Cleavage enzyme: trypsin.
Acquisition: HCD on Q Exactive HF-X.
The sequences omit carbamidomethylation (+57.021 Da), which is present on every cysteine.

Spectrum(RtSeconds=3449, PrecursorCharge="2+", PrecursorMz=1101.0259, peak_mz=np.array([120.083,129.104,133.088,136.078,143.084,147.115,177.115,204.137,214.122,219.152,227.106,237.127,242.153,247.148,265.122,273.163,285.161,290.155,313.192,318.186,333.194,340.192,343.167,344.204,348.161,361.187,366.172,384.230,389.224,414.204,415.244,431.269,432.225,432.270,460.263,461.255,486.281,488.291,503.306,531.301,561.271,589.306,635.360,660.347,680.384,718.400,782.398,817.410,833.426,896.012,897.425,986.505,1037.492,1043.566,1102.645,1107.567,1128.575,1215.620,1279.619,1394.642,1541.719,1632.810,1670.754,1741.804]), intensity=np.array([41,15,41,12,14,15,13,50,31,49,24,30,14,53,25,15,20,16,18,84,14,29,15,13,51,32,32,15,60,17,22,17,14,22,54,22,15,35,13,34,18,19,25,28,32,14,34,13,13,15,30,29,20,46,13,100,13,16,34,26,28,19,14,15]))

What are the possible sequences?
FVAAAAEFDGDPIDM[Oxidation]FGGGIGK
Assignment confidence: fairly high

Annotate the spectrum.
F immonium 120.083; y1-H2O 129.104; internal AA 143.084; y1 147.115; y2 204.137; internal AAA 214.122; a2 219.152; internal VAA 242.153; b2 247.148; internal AAAA 285.161; internal VAAA 313.192; b3 318.186; internal AAAE 343.167; internal AEF 348.161; b4 389.224; y5 431.269; a5 432.270; b5 460.263; y6 488.291; a6 503.306; b6 531.301; y7 635.360; b7 660.347; y8-CH4SO 718.400; y8 782.398; y9-CH4SO 833.426; y9 897.425; y11-CH4SO 1043.566; y11 1107.567; y13-CH4SO 1215.620; y13 1279.619; y14 1394.642; y15 1541.719; y16 1670.754; y17 1741.804

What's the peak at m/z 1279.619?
The peak at m/z 1279.619 is the ion y13, which here means the last 13 residues (GDPIDMFGGGIGK), charge 1+.